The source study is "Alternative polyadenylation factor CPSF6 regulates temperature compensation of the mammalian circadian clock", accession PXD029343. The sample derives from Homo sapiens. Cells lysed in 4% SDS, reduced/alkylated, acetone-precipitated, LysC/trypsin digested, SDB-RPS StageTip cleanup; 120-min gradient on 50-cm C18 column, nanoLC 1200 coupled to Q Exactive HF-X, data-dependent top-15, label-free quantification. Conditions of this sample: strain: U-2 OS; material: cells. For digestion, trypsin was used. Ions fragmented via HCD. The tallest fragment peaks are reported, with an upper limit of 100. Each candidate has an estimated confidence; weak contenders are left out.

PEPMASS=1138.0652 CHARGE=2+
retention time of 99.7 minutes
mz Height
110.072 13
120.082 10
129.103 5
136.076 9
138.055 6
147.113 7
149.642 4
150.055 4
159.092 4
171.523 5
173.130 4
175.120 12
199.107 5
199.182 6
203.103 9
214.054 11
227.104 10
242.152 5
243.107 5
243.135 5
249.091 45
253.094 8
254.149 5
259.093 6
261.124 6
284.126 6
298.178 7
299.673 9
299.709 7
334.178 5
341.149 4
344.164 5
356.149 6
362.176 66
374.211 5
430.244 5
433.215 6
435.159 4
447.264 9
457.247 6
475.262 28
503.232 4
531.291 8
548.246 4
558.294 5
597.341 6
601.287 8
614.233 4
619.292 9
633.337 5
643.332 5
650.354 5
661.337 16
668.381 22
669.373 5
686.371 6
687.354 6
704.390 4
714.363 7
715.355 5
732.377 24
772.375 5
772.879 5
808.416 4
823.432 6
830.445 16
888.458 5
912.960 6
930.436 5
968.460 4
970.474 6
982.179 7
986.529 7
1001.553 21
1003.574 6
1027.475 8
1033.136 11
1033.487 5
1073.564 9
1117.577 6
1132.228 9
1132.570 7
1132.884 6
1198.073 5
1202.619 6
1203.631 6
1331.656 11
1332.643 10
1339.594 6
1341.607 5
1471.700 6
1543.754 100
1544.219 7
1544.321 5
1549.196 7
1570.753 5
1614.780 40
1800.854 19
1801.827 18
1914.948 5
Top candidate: TM[+15.9949]ILWAPDEESGVWLEQVR
Certainty: 0.99
Could also be: none
Cleavages seen: 12 of 18; Source protein: Elongator complex protein 2 (ELP2, Q6IA86); Protein positions: 315-333; Organism: Homo sapiens; Neutral mass: 2274.116 Da
Peak labels: y13 = 1543.754; b3 = 362.176; b2 = 249.091; y14 = 1614.780; b4 = 475.262; b6 = 732.377; b6-CH4SO = 668.381; y15 = 1800.854; y6 = 830.445; b5 = 661.337; y1 = 175.120; y11 = 1331.656; a4 = 447.264; y9 = 1073.564; y4 = 531.291; b3-CH4SO = 298.178; b6-H2O = 714.363; y8 = 986.529; b5-CH4SO = 597.341; internal APD = 284.126; y10 isotope = 1203.631; b4-H2O = 457.247; internal EE = 259.093; y10 = 1202.619; internal LE = 243.135; b5-H2O = 643.332; internal M[+15.9949]IL = 374.211; y13 2+ isotope = 772.879; a3 = 334.178; y13 2+ = 772.375; b3-H2O = 344.164; W immonium = 159.092